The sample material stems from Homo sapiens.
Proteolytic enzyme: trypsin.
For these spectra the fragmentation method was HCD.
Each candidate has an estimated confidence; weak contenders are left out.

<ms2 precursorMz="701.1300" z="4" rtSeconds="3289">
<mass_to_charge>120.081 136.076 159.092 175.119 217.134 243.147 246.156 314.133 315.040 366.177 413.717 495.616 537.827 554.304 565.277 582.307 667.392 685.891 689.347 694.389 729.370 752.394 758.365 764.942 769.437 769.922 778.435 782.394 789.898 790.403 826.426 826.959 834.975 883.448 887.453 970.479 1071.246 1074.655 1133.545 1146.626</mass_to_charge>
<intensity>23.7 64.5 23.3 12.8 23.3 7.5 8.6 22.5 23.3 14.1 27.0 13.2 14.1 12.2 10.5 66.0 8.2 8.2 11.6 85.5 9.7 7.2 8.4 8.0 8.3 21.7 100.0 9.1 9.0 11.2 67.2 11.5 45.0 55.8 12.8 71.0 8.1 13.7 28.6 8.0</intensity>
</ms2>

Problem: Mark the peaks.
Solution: 120.081 is immonium F, 136.076 is immonium Y, 175.119 is y1, 243.147 is b2, 314.133 is internal-PTD, 413.717 is y6(2+), 495.616 is b14(3+), 537.827 is b10(2+), 565.277 is y4-NH3, 582.307 is y4, 694.389 is b13(2+), 729.370 is y5, 769.437 is b15-H2O(2+), 769.922 is b15-NH3(2+), 778.435 is b15(2+), 826.426 is y6, 834.975 is b16(2+), 883.448 is y7, 970.479 is y8, 1074.655 is b10, 1133.545 is y9

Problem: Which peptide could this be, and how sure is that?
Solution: NKLPRPAPSLPTDPALYSGPFPFYR
How sure: 99%

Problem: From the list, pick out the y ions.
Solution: y1, y4, y5, y6, y7, y8 and y9.

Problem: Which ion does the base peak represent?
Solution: That peak, m/z 778.435, is b15(2+): the first 15 residues (NKLPRPAPSLPTDPA), charge 2+.

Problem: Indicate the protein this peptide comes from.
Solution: Decapping and exoribonuclease protein (DXO, O77932), residues 20 to 44.